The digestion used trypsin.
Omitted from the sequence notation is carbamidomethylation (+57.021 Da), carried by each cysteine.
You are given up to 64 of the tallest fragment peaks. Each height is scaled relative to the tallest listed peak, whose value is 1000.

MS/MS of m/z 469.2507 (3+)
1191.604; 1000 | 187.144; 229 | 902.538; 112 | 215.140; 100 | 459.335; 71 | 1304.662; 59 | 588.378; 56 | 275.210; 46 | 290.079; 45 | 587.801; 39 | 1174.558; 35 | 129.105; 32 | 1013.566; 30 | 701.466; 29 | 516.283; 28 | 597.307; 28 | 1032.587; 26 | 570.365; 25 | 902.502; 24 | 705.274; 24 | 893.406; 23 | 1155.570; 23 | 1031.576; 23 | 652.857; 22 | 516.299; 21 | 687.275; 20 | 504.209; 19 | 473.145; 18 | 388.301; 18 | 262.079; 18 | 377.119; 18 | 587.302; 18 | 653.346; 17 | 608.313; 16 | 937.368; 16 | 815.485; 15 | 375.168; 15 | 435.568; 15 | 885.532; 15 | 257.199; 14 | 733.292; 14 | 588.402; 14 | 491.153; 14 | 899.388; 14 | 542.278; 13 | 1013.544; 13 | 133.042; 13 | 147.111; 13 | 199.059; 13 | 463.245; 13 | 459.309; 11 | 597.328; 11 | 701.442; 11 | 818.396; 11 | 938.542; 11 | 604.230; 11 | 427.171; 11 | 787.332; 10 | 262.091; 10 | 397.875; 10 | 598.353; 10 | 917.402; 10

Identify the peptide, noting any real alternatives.
TLCESNLEALKK
Confidence in the match: 99%

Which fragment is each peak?
133.042 (Imm-C(cam)); 147.111 (y1); 187.144 (a2); 215.140 (b2); 257.199 (y2-H2O); 275.210 (y2); 290.079 (internal-CE); 375.168 (b3); 397.875 (y10^3); 435.568 (y11^3); 459.335 (y4); 463.245 (prec-H2O^3); 491.153 (internal-CESN); 504.209 (b4); 516.283 (y9^2); 570.365 (y5-H2O); 587.302 (y10-H2O^2); 587.801 (y10-NH3^2); 588.378 (y5); 652.857 (y11^2); 687.275 (b6-H2O); 701.466 (y6); 705.274 (b6); 815.485 (y7); 902.538 (y8); 1013.566 (y9-H2O); 1031.576 (y9); 1032.587 (y9 13C); 1174.558 (y10-NH3); 1191.604 (y10)